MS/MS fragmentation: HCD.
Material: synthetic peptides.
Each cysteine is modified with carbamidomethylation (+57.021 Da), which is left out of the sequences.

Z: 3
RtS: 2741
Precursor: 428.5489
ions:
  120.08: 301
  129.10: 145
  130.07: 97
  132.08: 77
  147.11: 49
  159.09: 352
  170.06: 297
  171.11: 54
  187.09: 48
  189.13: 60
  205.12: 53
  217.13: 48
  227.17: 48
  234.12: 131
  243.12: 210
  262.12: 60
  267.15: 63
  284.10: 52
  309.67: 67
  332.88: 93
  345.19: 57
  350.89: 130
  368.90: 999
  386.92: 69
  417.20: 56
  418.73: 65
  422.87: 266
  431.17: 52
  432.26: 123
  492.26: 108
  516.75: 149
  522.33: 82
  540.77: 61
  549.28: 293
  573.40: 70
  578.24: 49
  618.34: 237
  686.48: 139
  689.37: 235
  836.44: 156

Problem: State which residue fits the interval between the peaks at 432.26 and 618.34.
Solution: A difference of 186.08 is observed; it matches tryptophan (W), residue mass 186.08.

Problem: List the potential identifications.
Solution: WNFFAWERK - firm

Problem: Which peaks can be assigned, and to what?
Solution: 159.09 -> imm W; 120.08 -> imm F; 549.28 -> y8^2+; 422.87 -> parent-NH3^3+; 618.34 -> y4; 689.37 -> y5; 836.44 -> y6; 129.10 -> y1-H2O; 234.12 -> internal NF-CO; 432.26 -> y3; 492.26 -> y7^2+; 309.67 -> y4^2+; 418.73 -> y6^2+; 540.77 -> y8-NH3^2+; 262.12 -> internal NF; 345.19 -> y5^2+; 431.17 -> b3-NH3; 284.10 -> b2-NH3; 578.24 -> b4-NH3; 147.11 -> y1

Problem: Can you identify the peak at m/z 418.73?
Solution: For m/z 418.73, the assignment is y6^2+: the last 6 residues (FAWERK), charge 2+.

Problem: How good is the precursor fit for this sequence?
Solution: The error is +0.1 ppm relative to the theoretical m/z of 428.5489.

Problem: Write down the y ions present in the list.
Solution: y1, y3, y4, y5, y6, y7 and y8.